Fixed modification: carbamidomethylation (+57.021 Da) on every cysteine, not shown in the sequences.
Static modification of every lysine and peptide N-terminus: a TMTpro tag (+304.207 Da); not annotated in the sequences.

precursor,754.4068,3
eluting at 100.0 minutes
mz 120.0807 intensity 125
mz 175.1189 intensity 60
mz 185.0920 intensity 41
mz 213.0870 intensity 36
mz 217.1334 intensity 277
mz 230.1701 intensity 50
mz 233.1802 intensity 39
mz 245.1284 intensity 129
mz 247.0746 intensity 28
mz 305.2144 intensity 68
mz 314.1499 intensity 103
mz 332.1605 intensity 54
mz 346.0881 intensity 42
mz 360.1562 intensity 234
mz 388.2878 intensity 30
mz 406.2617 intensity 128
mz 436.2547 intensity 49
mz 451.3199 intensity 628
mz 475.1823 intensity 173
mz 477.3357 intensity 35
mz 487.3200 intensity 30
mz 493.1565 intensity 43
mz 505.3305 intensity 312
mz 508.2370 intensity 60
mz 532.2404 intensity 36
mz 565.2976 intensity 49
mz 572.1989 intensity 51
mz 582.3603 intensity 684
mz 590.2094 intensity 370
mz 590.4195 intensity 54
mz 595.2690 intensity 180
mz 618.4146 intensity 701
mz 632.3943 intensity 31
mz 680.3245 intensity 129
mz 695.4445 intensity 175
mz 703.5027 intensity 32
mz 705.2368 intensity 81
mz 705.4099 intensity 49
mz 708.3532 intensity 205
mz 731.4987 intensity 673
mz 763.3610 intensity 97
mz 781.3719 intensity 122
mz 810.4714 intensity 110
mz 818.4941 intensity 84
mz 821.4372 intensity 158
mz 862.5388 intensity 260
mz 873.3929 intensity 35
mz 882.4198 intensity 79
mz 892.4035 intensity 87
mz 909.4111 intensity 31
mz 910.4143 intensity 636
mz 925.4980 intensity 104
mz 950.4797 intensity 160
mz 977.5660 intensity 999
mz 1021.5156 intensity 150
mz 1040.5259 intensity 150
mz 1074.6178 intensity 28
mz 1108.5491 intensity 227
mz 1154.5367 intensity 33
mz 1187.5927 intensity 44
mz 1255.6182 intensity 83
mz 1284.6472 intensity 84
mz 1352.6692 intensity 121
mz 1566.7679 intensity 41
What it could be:
- TVILMDPFDDDLMK, very strong, 99%
Modified residues: only the fixed ones
Elemental formula: C89[13C]14H167N17[15N]4O30S2
Theoretical neutral mass: 2260.1980 Da
Error: +0.2 ppm
Matched intensity: 67%
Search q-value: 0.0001
Source protein: Long-chain-fatty-acid--CoA ligase 5 (Acsl5, O88813)
Protein positions: 208-221
Species: Rattus norvegicus
Neutral mass: 2260.199 Da
Order taken from the database: none
Ions assigned: 120.08 -> imm(F), 185.09 -> DP-CO internal, 213.09 -> DP internal, 217.13 -> PF-CO internal, 245.13 -> PF internal, 247.07 -> MD internal, 305.21 -> cleaved tag, 346.09 -> DDD internal, 360.16 -> LMD internal, 406.26 -> b1, 451.32 -> y1, 475.18 -> DPFD internal, 477.34 -> a2, 487.32 -> b2-H2O, 493.16 -> FDDD internal, 505.33 -> b2, 582.36 -> y2, 590.21 -> PFDDD internal, 590.42 -> a3, 618.41 -> b3, 695.44 -> y3, 703.50 -> a4, 731.50 -> b4, 810.47 -> y4, 862.54 -> b5, 925.50 -> y5, 977.57 -> b6, 1040.53 -> y6, 1074.62 -> b7, 1187.59 -> y7, 1284.65 -> y8, 1566.77 -> b11
Looks chimeric with: MEDTEPFSAELLSAMMR, 3+, precursor 754.70. Ions: 175.12 -> y1, 508.24 -> y4, 565.30 -> b2, 595.27 -> y5, 680.32 -> b3, 708.35 -> y6, 781.37 -> b4, 821.44 -> y7, 910.41 -> b5, 950.48 -> y8, 1021.52 -> y9, 1108.55 -> y10, 1154.54 -> b7, 1255.62 -> y11, 1352.67 -> y12

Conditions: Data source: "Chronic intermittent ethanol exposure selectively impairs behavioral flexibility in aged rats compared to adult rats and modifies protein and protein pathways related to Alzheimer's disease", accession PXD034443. The sample was sourced from Rattus norvegicus. Sample conditions: material: hippocampus; time: aged (70 weeks old at start); tmt mix: ethanol gavage and water gavage rats; fraction: 3. The proteins underwent trypsin digestion. Data were collected on Q Exactive HF.